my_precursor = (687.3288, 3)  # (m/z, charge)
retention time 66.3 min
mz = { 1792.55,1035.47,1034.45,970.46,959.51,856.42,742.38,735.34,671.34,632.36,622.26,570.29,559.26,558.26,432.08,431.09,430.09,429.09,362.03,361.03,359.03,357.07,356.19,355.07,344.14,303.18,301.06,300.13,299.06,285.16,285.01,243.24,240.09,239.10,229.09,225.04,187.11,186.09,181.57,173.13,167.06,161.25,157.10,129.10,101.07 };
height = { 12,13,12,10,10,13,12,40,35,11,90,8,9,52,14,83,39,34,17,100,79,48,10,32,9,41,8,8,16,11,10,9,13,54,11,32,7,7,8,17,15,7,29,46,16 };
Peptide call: GVQADVEDIVNNAIGM[+15.9949]DGAR [good, 90%]
Modified residues: oxidation on M16; Elemental formula: C83H138N26O33S; Theoretical neutral mass: 2058.9640 Da; Intensity explained: 37%; Bonds covered: 8 of 19
Assignments: 303.18 y3, 622.26 y6, 735.34 y7, 1034.45 y10, 157.10 b2, 285.16 b3, 356.19 b4, 570.29 b6, 671.34 y7-CH4SO, 742.38 y8-CH4SO, 856.42 y9-CH4SO, 558.26 y11-H2O++, 129.10 a2, 300.13 internal-NNA, 101.07 Q immonium

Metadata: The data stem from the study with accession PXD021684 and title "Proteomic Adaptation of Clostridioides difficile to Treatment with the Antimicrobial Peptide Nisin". Sample from Clostridioides difficile 630. Conditions of this sample: strain: 630Δerm; genotype: wild type; material: cells; medium: brain heart infusion; treatment: none (control, before nisin); time: 0 min; extract: membrane fraction; method: Q Exactive, top10 DDA. The peptides come from proteins digested with trypsin. Fragmentation = HCD.